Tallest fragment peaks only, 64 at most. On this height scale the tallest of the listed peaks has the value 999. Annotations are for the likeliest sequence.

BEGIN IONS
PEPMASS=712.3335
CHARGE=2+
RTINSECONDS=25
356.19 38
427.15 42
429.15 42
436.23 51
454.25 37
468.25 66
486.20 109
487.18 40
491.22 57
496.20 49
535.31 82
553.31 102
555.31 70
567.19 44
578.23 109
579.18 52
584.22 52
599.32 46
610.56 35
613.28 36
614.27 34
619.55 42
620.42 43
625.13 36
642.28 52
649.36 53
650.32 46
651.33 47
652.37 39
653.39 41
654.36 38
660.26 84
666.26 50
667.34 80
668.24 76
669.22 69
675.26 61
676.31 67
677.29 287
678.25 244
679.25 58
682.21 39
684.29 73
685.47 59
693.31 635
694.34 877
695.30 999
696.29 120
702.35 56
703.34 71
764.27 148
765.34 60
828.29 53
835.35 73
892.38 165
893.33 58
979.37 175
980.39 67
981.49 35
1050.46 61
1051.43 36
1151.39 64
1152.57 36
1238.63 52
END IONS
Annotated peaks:
ion	m/z
y5	491.22
y6 +S	578.23
y7 +V	677.29
y8 +S	764.27
y9 +A	835.35
y10 +G	892.38
y11 +S	979.37
y12 +A	1050.46
b8	660.26
b4-H2O	356.19
b5-H2O	427.15
b8-H2O	642.28
b10-H2O	828.29
y6 isotope	579.18
y8 isotope	765.34
y10 isotope	893.33
y11 isotope	980.39
y12 isotope	1051.43
Best hit: NASTASGASVSDAASK, 99%
Modified residues: none
Elemental formula: C55H94N18O26
Calculated monoisotopic mass: 1422.6587 Da
Error: -4.4 ppm
Explained intensity: 24%
Neutral mass: 1422.652 Da
Stretches of unproven order: N1-T4, D12-K16

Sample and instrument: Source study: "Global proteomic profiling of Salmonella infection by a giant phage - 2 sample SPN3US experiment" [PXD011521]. The sample was digested using trypsin. Mass spectrometer: LTQ Orbitrap Velos. Fragment m/z values are accurate only to about 0.5.